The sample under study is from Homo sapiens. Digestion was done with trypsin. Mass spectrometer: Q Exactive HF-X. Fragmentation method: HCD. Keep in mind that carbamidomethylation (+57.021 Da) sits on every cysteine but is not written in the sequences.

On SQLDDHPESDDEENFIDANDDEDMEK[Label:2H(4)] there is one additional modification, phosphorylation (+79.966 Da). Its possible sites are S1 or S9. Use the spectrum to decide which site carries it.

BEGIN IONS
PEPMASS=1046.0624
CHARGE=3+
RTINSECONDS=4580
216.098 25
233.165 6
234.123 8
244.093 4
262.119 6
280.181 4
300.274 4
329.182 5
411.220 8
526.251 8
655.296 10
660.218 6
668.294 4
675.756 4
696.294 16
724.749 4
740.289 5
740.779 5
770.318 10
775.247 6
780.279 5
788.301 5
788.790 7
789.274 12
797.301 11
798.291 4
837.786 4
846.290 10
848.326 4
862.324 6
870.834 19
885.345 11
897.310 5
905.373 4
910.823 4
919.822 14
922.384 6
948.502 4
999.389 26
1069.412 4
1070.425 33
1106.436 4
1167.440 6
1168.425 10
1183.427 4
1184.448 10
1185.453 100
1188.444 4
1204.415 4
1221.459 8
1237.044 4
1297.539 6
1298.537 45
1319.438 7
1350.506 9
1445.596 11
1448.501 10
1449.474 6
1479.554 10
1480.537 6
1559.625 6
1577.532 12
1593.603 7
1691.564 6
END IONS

On the basis of b_2 at 216.098, b_6 at 696.294 and b_8 at 922.384, the site that fits is S9, not S1. The modification is placed on S9, which gives SQLDDHPES[Phospho]DDEENFIDANDDEDMEK[Label:2H(4)].

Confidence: 99%
Annotated peaks:
| m/z | ion |
|---|---|
| 216.098 | b_2 |
| 234.123 | internal NF-CO |
| 244.093 | internal EN |
| 262.119 | internal NF |
| 280.181 | y_2 |
| 329.182 | b_3 |
| 411.220 | y_3 |
| 526.251 | y_4 |
| 655.296 | y_5 |
| 660.218 | b_11 2+ |
| 675.756 | b_12-H3PO4 2+ |
| 696.294 | b_6 |
| 724.749 | b_12 2+ |
| 740.289 | b_13-H3PO4 2+ |
| 770.318 | y_6 |
| 789.274 | b_13 2+ |
| 797.301 | b_14-H3PO4 2+ |
| 837.786 | b_14-NH3 2+ |
| 846.290 | b_14 2+ |
| 870.834 | b_15-H3PO4 2+ |
| 885.345 | y_7 |
| 905.373 | b_8-NH3 |
| 910.823 | b_15-H2O 2+ |
| 919.822 | b_15 2+ |
| 922.384 | b_8 |
| 999.389 | y_8 |
| 1069.412 | b_18 2+ |
| 1070.425 | y_9 |
| 1106.436 | b_10-H3PO4 |
| 1167.440 | y_10-H2O |
| 1168.425 | y_10-NH3 |
| 1185.453 | y_10 |
| 1204.415 | b_10 |
| 1221.459 | b_11-H3PO4 |
| 1298.537 | y_11 |
| 1319.438 | b_11 |
| 1350.506 | b_12-H3PO4 |
| 1445.596 | y_12 |
| 1448.501 | b_12 |
| 1479.554 | b_13-H3PO4 |
| 1577.532 | b_13 |
| 1593.603 | b_14-H3PO4 |
| 1691.564 | b_14 |